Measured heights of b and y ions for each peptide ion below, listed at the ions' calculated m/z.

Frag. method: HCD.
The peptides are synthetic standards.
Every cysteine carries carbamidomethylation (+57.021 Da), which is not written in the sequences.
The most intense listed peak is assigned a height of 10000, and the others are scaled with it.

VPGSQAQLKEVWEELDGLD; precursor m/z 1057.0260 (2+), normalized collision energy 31
[
mz 197.128 intens 4299 <b(2)>
mz 247.129 intens 2400 <y(2)>
mz 254.150 intens 900 <b(3)>
mz 304.150 intens 2100 <y(3)>
mz 341.182 intens 1200 <b(4)>
mz 419.177 intens 1899 <y(4)>
mz 469.241 intens 2800 <b(5)>
mz 532.261 intens 4099 <y(5)>
mz 540.278 intens 4399 <b(6)>
mz 661.304 intens 1801 <y(6)>
mz 662.356 intens 1100 <b(12)^2+>
mz 668.336 intens 6201 <b(7)>
mz 726.878 intens 4099 <b(13)^2+>
mz 781.420 intens 9199 <b(8)>
mz 791.399 intens 6899 <b(14)^2+>
mz 847.941 intens 4399 <b(15)^2+>
mz 905.455 intens 6699 <b(16)^2+>
mz 909.515 intens 3201 <b(9)>
mz 933.965 intens 5898 <b(17)^2+>
mz 1007.492 intens 1700 <y(18)^2+>
mz 1038.558 intens 10000 <b(10)>
mz 1137.626 intens 8101 <b(11)>
mz 1323.706 intens 3301 <b(12)>
mz 1452.748 intens 2600 <b(13)>
mz 1581.791 intens 1500 <b(14)>
]

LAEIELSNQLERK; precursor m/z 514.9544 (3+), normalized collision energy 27
[
mz 147.113 intens 100 <y(1)>
mz 185.128 intens 2800 <b(2)>
mz 303.214 intens 400 <y(2)>
mz 314.171 intens 1100 <b(3)>
mz 394.225 intens 100 <y(6)^2+>
mz 427.255 intens 100 <b(4)>
mz 432.257 intens 200 <y(3)>
mz 437.741 intens 700 <y(7)^2+>
mz 494.283 intens 1200 <y(8)^2+>
mz 545.341 intens 300 <y(4)>
mz 556.298 intens 200 <b(5)>
mz 558.804 intens 2900 <y(9)^2+>
mz 615.346 intens 3601 <y(10)^2+>
mz 673.399 intens 200 <y(5)>
mz 679.867 intens 10000 <y(11)^2+>
mz 715.386 intens 7300 <y(12)^2+>
mz 787.442 intens 300 <y(6)>
mz 874.474 intens 800 <y(7)>
mz 987.558 intens 400 <y(8)>
mz 1116.601 intens 400 <y(9)>
]

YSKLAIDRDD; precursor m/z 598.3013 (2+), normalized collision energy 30
[
mz 251.103 intens 900 <b(2)>
mz 379.198 intens 1700 <b(3)>
mz 405.173 intens 1100 <y(3)>
mz 473.254 intens 5098 <y(8)^2+>
mz 474.269 intens 1700 <b(8)^2+>
mz 492.282 intens 2800 <b(4)>
mz 516.770 intens 2800 <y(9)^2+>
mz 520.200 intens 1500 <y(4)>
mz 531.783 intens 600 <b(9)^2+>
mz 563.319 intens 900 <b(5)>
mz 633.284 intens 3501 <y(5)>
mz 676.403 intens 300 <b(6)>
mz 704.321 intens 10000 <y(6)>
mz 791.430 intens 100 <b(7)>
mz 817.405 intens 8101 <y(7)>
mz 945.500 intens 1400 <y(8)>
mz 1032.532 intens 600 <y(9)>
]

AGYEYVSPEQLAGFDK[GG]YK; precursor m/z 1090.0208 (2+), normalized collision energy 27
[
mz 147.113 intens 100 <y(1)>
mz 292.129 intens 1000 <b(3)>
mz 310.176 intens 400 <y(2)>
mz 421.172 intens 2300 <b(4)>
mz 552.314 intens 900 <y(3)>
mz 584.235 intens 3201 <b(5)>
mz 667.341 intens 1200 <y(4)>
mz 683.304 intens 2400 <b(6)>
mz 705.357 intens 900 <y(11)^2+>
mz 748.873 intens 1100 <y(12)^2+>
mz 770.336 intens 1801 <b(7)>
mz 798.407 intens 200 <y(13)^2+>
mz 814.409 intens 500 <y(5)>
mz 867.388 intens 100 <b(8)>
mz 871.431 intens 2700 <y(6)>
mz 879.938 intens 500 <y(14)^2+>
mz 935.436 intens 100 <b(16)^2+>
mz 942.468 intens 2700 <y(7)>
mz 944.460 intens 300 <y(15)^2+>
mz 996.431 intens 200 <b(9)>
mz 1025.991 intens 100 <y(16)^2+>
mz 1055.552 intens 1200 <y(8)>
mz 1124.490 intens 200 <b(10)>
mz 1183.611 intens 800 <y(9)>
mz 1237.573 intens 400 <b(11)>
mz 1308.611 intens 200 <b(12)>
mz 1312.653 intens 600 <y(10)>
mz 1409.706 intens 9302 <y(11)>
mz 1496.738 intens 10000 <y(12)>
mz 1595.806 intens 2200 <y(13)>
mz 1758.870 intens 600 <y(14)>
]